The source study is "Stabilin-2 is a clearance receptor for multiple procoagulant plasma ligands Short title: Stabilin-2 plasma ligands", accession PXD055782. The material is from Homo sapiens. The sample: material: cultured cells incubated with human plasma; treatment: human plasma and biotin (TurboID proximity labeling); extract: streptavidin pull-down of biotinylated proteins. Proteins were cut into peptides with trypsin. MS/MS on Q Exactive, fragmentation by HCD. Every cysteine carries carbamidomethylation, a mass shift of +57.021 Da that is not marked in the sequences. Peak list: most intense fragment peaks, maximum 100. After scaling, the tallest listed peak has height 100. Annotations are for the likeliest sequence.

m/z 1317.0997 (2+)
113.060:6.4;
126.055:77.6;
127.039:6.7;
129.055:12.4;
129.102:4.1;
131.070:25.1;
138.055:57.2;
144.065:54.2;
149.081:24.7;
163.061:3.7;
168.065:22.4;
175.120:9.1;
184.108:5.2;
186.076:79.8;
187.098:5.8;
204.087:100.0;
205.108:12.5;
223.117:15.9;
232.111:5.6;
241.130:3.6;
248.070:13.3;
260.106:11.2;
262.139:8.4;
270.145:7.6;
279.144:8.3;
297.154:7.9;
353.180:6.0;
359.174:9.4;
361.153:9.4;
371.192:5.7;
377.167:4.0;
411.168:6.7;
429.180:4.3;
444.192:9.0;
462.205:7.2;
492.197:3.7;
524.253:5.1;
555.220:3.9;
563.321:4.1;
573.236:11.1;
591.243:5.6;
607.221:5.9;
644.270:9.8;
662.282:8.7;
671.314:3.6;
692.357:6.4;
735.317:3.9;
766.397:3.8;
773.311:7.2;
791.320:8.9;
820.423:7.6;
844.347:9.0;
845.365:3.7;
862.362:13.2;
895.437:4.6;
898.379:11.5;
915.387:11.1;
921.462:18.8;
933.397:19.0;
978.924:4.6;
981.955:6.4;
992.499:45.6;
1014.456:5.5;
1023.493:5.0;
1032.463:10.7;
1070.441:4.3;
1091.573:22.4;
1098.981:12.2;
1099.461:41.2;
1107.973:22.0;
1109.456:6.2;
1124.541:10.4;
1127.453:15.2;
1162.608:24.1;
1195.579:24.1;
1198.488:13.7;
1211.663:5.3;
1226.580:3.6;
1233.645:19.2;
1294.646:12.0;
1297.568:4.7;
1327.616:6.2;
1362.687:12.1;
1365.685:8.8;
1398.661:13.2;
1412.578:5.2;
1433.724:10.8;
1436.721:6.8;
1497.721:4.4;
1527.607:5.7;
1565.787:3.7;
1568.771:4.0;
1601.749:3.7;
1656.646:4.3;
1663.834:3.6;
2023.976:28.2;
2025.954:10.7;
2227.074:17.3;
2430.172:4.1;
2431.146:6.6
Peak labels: 175.120: y1 +R | 563.321: y5 | 692.357: y6 +E | 820.423: y7 +Q | 921.462: y8 +T | 992.499: y9 +A | 1091.573: y10 +V | 1162.608: y11 +A | 1233.645: y12 +A | 1362.687: y13 +E | 1433.724: y14 +A | 1663.834: y16 +TE | 248.070: b2 +SC | 361.153: b3 +L | 462.205: b4 +T | 591.243: b5 +E | 662.282: b6 +A | 791.320: b7 +E | 862.362: b8 +A | 933.397: b9 +A | 1032.463: b10 +V | 444.192: b4-H2O | 573.236: b5-H2O | 644.270: b6-H2O | 773.311: b7-H2O | 844.347: b8-H2O | 915.387: b9-H2O | 1014.456: b10-H2O | 138.055: HexNAc fragment oxonium | 144.065: HexNAc fragment oxonium | 168.065: HexNAc-2H2O oxonium | 186.076: HexNAc-H2O oxonium | 204.087: HexNAc oxonium | 2023.976: Y0 | 371.192: int(EAAV)
Proposed peptide: SCLTEAEAAVATQETSTVR with O-linked sugar of composition HexNAc3 (+609.238 Da) (unlocalised)
Estimated confidence: 90%
Runners-up: none